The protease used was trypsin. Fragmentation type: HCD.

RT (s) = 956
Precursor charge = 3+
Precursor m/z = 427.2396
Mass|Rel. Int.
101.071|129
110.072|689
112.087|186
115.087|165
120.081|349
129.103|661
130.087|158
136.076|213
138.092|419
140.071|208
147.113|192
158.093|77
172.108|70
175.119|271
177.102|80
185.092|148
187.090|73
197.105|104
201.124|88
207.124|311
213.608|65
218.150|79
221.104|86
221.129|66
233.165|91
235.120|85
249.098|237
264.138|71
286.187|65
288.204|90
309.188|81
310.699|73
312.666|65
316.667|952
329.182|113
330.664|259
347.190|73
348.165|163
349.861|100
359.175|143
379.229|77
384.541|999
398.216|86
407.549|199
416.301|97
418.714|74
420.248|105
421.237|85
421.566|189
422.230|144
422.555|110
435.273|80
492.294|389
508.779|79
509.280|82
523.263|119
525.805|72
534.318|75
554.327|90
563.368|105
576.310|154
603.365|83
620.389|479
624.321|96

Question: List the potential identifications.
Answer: (pyro)-QTGRPHGFLRK
Match confidence: 99%
Not ruled out: none

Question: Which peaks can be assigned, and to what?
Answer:
imm(Q)	101.071
imm(H)	110.072
imm(R-NH3)	112.087
imm(F)	120.081
y1-H2O	129.103
y1-NH3	130.087
y1	147.113
a2	185.092
b4++	213.608
y2-NH3	286.187
y5++	310.699
b6++	330.664
b7++	359.175
y6++	379.229
y3	416.301
p-H2O+++	421.237
p-NH3+++	421.566
b5	523.263
y9-NH3++	525.805
y9++	534.318
y4	563.368
y5-NH3	603.365
y5	620.389